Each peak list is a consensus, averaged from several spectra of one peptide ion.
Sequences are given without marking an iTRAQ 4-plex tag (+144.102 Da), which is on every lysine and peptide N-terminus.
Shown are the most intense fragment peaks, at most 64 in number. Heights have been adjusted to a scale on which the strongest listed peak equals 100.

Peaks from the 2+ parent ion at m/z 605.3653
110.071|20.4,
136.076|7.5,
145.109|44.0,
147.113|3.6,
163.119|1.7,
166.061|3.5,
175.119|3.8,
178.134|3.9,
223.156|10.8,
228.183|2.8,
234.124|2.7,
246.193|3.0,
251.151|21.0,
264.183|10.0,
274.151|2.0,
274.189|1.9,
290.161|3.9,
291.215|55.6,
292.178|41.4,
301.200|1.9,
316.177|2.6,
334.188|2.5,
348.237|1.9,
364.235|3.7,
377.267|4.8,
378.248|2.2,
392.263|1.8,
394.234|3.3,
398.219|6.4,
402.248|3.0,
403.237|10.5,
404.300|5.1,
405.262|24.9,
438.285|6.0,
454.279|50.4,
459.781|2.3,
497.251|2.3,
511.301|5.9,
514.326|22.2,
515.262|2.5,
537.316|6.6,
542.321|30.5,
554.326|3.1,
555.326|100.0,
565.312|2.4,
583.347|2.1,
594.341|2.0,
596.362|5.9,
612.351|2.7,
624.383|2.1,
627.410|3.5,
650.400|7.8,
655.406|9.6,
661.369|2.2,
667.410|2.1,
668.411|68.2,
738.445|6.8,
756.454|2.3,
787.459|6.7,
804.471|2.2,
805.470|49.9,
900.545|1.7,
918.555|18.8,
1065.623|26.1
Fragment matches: {"291.215": "y1 +K", "454.279": "y2 +Y", "555.326": "y3 +T", "668.411": "y4 +L", "805.470": "y5 +H", "403.237": "y5^2+", "918.555": "y6 +I", "459.781": "y6^2+", "292.178": "b1 +F", "405.262": "b2 +I", "542.321": "b3 +H", "655.406": "b4 +L", "756.454": "b5 +T", "274.189": "y1-NH3", "537.316": "y3-H2O", "650.400": "y4-H2O", "787.459": "y5-H2O", "394.234": "y5-H2O^2+", "900.545": "y6-H2O", "738.445": "b5-H2O", "264.183": "a1", "377.267": "a2", "514.326": "a3", "627.410": "a4", "596.362": "precursor-H2O^2+", "223.156": "int(IH-CO)", "251.151": "int(IH)", "364.235": "int(IHL)", "515.262": "int(HLTY)", "110.071": "Imm-H", "136.076": "Imm-Y", "145.109": "intact tag"}
Peptide call: FIHLTYK
Reliability: confident, 99%
Modifications: only the fixed ones | Calculated mass: 1208.7161 Da | Explained intensity: 85% | Bond coverage: 6 of 6

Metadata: The sample derives from Plasmodium falciparum. Fragmented by HCD.